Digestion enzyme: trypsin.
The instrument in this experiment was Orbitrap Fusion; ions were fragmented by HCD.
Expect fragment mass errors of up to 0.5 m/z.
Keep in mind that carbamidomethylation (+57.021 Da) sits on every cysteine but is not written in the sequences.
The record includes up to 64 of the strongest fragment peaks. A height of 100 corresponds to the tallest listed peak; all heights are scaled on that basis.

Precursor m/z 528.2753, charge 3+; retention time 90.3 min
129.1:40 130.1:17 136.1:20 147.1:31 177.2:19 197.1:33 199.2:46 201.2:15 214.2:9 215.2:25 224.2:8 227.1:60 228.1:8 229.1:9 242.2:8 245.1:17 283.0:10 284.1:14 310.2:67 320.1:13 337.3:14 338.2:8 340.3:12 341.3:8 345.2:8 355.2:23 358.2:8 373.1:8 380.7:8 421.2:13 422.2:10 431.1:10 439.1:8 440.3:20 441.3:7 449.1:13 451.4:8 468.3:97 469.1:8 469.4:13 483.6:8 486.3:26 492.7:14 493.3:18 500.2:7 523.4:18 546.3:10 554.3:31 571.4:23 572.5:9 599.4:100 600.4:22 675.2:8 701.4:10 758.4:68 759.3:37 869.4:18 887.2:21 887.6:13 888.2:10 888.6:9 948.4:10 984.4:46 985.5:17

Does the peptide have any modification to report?
Modifications to report: none.

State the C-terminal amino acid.
Lysine (K)

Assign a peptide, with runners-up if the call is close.
* KLLLMPEGFDEYK - 0.99

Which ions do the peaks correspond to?
- 129.1: y1-H2O+
- 136.1: Y immonium
- 147.1: y1+
- 214.2: a2+
- 224.2: b2-H2O+
- 242.2: b2+
- 310.2: y2+
- 337.3: b3-H2O+
- 355.2: b3+
- 421.2: y3-H2O+
- 439.1: y3+
- 468.3: b4+
- 483.6: y8-H2O++
- 492.7: y8++
- 554.3: y4+
- 599.4: b5+
- 600.4: b5+ isotope
- 701.4: y5+
- 758.4: y6+
- 759.3: y6+ isotope
- 887.2: y7+
- 984.4: y8+
- 985.5: y8+ isotope

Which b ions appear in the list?
b2, b3, b4 and b5.

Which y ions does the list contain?
y1, y2, y3, y4, y5, y6, y7 and y8.

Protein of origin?
GST N-terminal domain-containing protein (AB1Y20_001968, A0AB34J7R3), residues 76 to 88.